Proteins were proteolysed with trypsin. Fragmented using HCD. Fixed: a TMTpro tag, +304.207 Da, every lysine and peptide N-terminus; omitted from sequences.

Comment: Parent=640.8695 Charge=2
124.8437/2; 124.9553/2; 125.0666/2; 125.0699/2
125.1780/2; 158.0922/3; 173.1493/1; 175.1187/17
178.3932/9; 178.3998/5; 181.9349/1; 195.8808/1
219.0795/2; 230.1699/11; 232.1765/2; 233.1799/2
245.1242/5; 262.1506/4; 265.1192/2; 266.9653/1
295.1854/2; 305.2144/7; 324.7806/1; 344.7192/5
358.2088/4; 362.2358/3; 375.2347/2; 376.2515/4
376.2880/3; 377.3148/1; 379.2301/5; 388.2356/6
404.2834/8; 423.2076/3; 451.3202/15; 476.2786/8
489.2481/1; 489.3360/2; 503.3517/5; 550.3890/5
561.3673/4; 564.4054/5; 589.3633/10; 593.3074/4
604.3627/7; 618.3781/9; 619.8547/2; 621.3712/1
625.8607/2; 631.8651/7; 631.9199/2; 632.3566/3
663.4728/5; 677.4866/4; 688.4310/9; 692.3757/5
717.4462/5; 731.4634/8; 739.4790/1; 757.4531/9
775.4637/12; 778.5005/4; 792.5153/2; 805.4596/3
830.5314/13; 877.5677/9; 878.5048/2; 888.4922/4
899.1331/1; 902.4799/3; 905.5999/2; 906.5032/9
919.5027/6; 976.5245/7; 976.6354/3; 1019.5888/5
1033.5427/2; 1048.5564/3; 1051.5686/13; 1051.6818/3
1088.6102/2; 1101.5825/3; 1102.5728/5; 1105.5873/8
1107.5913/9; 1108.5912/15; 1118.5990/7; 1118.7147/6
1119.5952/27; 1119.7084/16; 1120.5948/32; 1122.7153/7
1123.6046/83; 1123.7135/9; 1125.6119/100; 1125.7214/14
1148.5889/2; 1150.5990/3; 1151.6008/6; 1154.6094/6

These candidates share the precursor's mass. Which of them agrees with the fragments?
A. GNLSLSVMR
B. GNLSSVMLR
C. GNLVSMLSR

C

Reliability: 99%
Fragment ions: y1-NH3 at 158.0922; y1 at 175.1187; y2-NH3 at 245.1242; y2 at 262.1506; tag ion at 305.2144; y3-NH3 at 358.2088; b1 at 362.2358; y3 at 375.2347; b2 at 476.2786; y4-NH3 at 489.2481; a3 at 561.3673; b3 at 589.3633; y5 at 593.3074; p-H2O^2 at 631.8651; p-NH3^2 at 632.3566; b4 at 688.4310; y6 at 692.3757; b5-H2O at 757.4531; b5 at 775.4637; y7 at 805.4596; a6 at 878.5048; b6-H2O at 888.4922; y8-NH3 at 902.4799; b6 at 906.5032; y8 at 919.5027; b7 at 1019.5888; b8-H2O at 1088.6102